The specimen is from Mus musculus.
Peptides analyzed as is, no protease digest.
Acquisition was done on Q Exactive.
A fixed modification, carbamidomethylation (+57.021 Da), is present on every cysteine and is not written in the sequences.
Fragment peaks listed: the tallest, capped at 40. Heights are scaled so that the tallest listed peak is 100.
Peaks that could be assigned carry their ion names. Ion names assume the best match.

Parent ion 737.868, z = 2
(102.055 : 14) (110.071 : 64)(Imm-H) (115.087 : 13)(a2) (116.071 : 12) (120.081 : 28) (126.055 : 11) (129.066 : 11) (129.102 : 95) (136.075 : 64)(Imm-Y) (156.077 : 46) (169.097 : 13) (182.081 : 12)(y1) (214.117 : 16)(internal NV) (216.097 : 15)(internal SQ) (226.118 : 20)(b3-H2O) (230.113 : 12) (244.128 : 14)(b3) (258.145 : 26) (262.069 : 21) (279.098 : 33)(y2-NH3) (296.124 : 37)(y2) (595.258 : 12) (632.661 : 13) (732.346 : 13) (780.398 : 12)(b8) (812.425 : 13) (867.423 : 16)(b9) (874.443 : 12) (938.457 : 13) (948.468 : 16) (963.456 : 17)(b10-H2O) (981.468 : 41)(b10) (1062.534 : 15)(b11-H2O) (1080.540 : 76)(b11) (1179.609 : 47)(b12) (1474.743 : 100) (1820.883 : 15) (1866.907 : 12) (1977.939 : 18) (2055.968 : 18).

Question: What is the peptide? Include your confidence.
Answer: AATASQLHSNVVNY
Assignment confidence: almost certain, 99%
Close rivals: none

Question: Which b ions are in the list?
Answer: b3, b8, b9, b10, b11 and b12.